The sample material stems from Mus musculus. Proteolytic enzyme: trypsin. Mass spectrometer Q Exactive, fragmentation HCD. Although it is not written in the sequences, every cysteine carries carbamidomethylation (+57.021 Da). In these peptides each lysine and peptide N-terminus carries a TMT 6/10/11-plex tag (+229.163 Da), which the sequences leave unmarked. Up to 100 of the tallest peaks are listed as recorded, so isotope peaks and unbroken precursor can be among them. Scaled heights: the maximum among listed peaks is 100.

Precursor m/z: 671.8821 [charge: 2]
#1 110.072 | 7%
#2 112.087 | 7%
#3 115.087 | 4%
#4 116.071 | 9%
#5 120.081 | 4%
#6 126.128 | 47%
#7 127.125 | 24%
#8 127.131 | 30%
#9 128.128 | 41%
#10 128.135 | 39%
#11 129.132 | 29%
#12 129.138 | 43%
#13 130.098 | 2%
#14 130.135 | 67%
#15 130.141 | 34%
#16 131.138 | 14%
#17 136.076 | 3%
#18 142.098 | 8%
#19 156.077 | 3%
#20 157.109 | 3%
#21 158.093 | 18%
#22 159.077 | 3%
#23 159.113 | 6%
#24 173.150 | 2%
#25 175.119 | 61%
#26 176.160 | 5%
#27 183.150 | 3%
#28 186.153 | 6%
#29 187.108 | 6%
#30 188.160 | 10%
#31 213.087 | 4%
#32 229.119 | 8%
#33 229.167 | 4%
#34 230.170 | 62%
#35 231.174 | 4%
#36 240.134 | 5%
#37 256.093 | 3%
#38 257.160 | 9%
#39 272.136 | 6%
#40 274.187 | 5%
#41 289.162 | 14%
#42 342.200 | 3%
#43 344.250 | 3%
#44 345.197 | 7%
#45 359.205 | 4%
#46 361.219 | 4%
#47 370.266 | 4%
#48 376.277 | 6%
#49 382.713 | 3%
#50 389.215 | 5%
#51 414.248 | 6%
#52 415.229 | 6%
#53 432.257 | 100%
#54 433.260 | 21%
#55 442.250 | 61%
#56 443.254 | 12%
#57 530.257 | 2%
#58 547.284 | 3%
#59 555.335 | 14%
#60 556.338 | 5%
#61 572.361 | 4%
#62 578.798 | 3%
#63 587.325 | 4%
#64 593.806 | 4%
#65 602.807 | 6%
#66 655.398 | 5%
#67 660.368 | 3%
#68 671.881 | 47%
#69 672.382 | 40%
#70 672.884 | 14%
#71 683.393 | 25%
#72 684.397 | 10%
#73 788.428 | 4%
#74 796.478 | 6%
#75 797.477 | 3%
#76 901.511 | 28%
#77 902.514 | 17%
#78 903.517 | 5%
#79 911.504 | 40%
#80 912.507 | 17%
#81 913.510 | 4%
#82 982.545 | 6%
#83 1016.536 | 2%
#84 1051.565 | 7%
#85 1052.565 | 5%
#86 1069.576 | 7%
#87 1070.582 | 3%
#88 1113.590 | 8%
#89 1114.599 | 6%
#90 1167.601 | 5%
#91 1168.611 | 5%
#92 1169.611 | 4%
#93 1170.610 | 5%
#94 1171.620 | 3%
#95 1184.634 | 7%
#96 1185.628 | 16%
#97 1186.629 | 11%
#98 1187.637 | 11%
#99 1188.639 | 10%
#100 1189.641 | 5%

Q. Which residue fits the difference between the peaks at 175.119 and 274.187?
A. Peak-to-peak difference 99.068; matches valine (V), residue mass 99.068.

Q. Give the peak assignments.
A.
- y1, 175.119
- y2, 274.187
- y3, 361.219
- y4, 432.257
- y5, 547.284
- y6, 660.368
- y7, 788.428
- y8, 901.511
- y9, 1016.536
- b2, 442.250
- b3, 555.335
- b4, 683.393
- b5, 796.478
- b6, 911.504
- b7, 982.545
- b8, 1069.576
- y1-H2O, 157.109
- y1-NH3, 158.093
- y2-NH3, 257.160
- y4-H2O, 414.248
- y4-NH3, 415.229
- y5-NH3, 530.257
- b8-H2O, 1051.565
- a4, 655.398
- parent^2, 671.881
- int(AS), 159.077
- int(SV-CO), 159.113
- int(SV), 187.108
- int(DL), 229.119
- R-NH3 immonium, 112.087
- cleaved tag, 230.170
- tag reporter, 126.128
- tag reporter, 127.125
- tag reporter, 127.131
- tag reporter, 128.128
- tag reporter, 128.135
- tag reporter, 129.132
- tag reporter, 129.138
- tag reporter, 130.135
- tag reporter, 130.141
- tag reporter, 131.138
- cleaved tag+i, 231.174
- y4+i, 433.260
- b2+i, 443.254
- b3+i, 556.338
- parent^2+i, 672.382
- parent^2+2i, 672.884
- b4+i, 684.397
- b5+i, 797.477
- y8+i, 902.514
- y8+2i, 903.517
- b6+i, 912.507
- b6+2i, 913.510
- b8-H2O+i, 1052.565
- b8+i, 1070.582

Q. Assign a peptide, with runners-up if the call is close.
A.
1) PDLQLDASVR, probability 0.99

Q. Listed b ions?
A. b2, b3, b4, b5, b6, b7 and b8.

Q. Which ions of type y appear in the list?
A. y1, y2, y3, y4, y5, y6, y7, y8 and y9.

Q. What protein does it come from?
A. Titin (Ttn, A2ASS6), residues 18311 to 18320.